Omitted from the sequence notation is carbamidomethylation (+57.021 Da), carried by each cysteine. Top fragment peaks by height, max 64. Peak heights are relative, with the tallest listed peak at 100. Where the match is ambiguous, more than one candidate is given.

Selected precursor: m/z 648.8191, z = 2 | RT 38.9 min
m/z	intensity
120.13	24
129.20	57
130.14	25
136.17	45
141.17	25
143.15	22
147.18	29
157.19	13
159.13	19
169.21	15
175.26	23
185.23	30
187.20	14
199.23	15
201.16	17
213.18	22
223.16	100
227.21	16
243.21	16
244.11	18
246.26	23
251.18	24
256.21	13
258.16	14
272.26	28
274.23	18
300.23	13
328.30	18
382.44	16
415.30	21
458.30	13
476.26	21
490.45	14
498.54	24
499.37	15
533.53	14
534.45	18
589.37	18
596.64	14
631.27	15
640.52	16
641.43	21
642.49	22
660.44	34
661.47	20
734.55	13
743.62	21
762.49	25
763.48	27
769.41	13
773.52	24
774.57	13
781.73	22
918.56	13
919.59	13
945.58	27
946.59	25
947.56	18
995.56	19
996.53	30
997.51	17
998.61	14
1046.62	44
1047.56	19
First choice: SYTGDIAIDDVK
How sure: very high, 99%
Mods: none
Molecular formula: C56H89N13O22
Calculated monoisotopic mass: 1295.6245 Da
Bonds covered: 8 of 11
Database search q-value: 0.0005
Source protein: MAM domain-containing protein (A0A913XHK4)
Residues: 1526-1537
Taxon: Exaiptasia diaphana
Measured neutral mass: 1295.624 Da
Order not shown by the fragments: S1-Y2, G4-D5
Fragment assignments:
120.13	24	?
129.20	57	y1-H2O
130.14	25	?
136.17	45	imm(Y)
141.17	25	?
143.15	22	?
147.18	29	y1
157.19	13	?
159.13	19	?
169.21	15	?
175.26	23	?
185.23	30	?
187.20	14	?
199.23	15	?
201.16	17	?
213.18	22	?
223.16	100	a2
227.21	16	?
243.21	16	?
244.11	18	?
246.26	23	y2
251.18	24	b2
256.21	13	?
258.16	14	?
272.26	28	?
274.23	18	?
300.23	13	?
328.30	18	?
382.44	16	?
415.30	21	?
458.30	13	y4-H2O
476.26	21	y4
490.45	14	?
498.54	24	?
499.37	15	?
533.53	14	?
534.45	18	?
589.37	18	y5
596.64	14	?
631.27	15	?
640.52	16	?
641.43	21	?
642.49	22	?
660.44	34	y6
661.47	20	?
734.55	13	?
743.62	21	?
762.49	25	?
763.48	27	?
769.41	13	?
773.52	24	y7
774.57	13	y7 isotope
781.73	22	?
918.56	13	b9-H2O
919.59	13	?
945.58	27	y9
946.59	25	?
947.56	18	?
995.56	19	?
996.53	30	?
997.51	17	?
998.61	14	?
1046.62	44	y10
1047.56	19	y10 isotope

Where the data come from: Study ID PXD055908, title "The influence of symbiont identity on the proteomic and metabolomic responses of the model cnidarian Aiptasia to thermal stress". The sample was sourced from Exaiptasia diaphana. The sample: material: host tissue fraction (symbionts removed). The protease here was trypsin. Note that the data were acquired on Orbitrap Fusion Lumos with HCD fragmentation. Low-resolution MS/MS; allow 0.5 m/z on fragment masses.